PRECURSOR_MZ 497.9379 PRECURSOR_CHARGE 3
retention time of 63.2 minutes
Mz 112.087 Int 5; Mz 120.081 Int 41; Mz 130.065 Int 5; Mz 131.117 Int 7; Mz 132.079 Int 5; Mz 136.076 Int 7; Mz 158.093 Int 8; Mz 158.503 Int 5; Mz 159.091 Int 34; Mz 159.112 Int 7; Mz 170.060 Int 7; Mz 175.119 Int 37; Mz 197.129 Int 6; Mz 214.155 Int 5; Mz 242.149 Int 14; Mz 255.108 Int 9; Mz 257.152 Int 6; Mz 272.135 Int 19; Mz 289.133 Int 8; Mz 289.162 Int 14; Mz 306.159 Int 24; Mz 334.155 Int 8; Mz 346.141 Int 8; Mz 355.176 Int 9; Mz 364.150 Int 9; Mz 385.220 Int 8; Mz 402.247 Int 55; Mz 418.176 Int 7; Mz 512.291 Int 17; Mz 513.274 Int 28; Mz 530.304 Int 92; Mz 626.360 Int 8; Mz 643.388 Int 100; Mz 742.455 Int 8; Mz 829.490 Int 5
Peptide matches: {"WFTDLSVLQLNR": "99%"}
PTMs: none | Elemental formula: C69H106N18O19 | Monoisotopic mass: 1490.7882 Da | Precursor mass error: +2.5 ppm | Share of listed intensity explained: 87% | Bonds covered: 8 of 11 | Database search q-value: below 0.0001 | From protein: Dedicator of cytokinesis protein 7 (DOCK7, Q96N67) | Residues: 1347-1358 | Measured neutral mass: 1490.792 Da
Peak assignments:
y1 175.119
y2 289.162
y3 402.247
y4 530.304
y5 643.388
y6 742.455
y7 829.490
b2 334.155
y1-NH3 158.093
y2-NH3 272.135
y3-NH3 385.220
y4-H2O 512.291
y4-NH3 513.274
y5-NH3 626.360
a2 306.159
internal LQ-CO 214.155
internal LQ 242.149
internal FTD-H2O 346.141
internal FTD 364.150
R-NH3 immonium 112.087
F immonium 120.081
W immonium 159.091

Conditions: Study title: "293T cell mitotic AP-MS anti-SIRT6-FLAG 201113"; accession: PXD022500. Sample: Homo sapiens. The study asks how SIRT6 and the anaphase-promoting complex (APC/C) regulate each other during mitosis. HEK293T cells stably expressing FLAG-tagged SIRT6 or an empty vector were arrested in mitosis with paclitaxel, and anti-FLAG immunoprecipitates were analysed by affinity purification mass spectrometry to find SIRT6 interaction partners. Conditions of this sample: strain: HEK293T; material: cells; treatment: paclitaxel (mitotic arrest); time: mitosis; medium: DMEM with 10% fetal bovine serum; extract: anti-FLAG immunoprecipitation, in-gel digest. The sample was digested using trypsin. These are HCD spectra acquired on Q Exactive HF.